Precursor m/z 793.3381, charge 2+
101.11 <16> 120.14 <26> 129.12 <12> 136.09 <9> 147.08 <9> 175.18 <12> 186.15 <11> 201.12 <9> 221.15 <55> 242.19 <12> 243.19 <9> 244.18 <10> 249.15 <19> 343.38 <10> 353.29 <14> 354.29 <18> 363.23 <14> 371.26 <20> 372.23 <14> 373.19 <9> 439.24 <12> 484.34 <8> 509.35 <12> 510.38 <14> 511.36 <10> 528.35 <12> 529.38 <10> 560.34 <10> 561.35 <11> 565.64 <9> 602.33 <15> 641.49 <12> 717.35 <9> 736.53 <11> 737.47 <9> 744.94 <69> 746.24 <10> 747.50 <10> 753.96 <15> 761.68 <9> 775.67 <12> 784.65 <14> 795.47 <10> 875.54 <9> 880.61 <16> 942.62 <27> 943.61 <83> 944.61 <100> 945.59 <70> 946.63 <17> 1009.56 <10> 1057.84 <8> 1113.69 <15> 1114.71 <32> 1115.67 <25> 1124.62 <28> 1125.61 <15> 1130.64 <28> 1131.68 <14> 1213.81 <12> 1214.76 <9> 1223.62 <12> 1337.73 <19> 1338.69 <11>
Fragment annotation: 147.08 is y1 +K; 439.24 is y3 +YE; 602.33 is y4 +Y; 717.35 is y5 +D; 880.61 is y6 +Y; 1009.56 is y7 +E; 1124.62 is y8 +D; 1223.62 is y9 +V; 1337.73 is y10 +N; 249.15 is b2 +TF; 363.23 is b3 +N; 129.12 is y1-H2O; 560.34 is b5-NH3; 221.15 is a2; 784.65 is prec-H2O²⁺; 120.14 is Imm-F; 136.09 is Imm-Y; 1125.61 is y8 13C; 1338.69 is y10 13C
Proposed sequence: TFNVDEYDYYEK
P(correct): 99%
Not ruled out: nothing close
Mods: none
Molecular formula: C73H96N14O26
Share of listed intensity explained: 27%
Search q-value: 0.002
From protein: protein-tyrosine-phosphatase (TGME49_314430, A0A125YZF0)
Location: 170-181
Precursor neutral mass: 1584.662 Da

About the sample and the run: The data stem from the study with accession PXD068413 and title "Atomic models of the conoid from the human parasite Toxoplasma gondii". The sample comes from Toxoplasma gondii. The digestion used trypsin. Instrument = Orbitrap Eclipse. Fragment masses are of low resolution, good to about 0.5 m/z.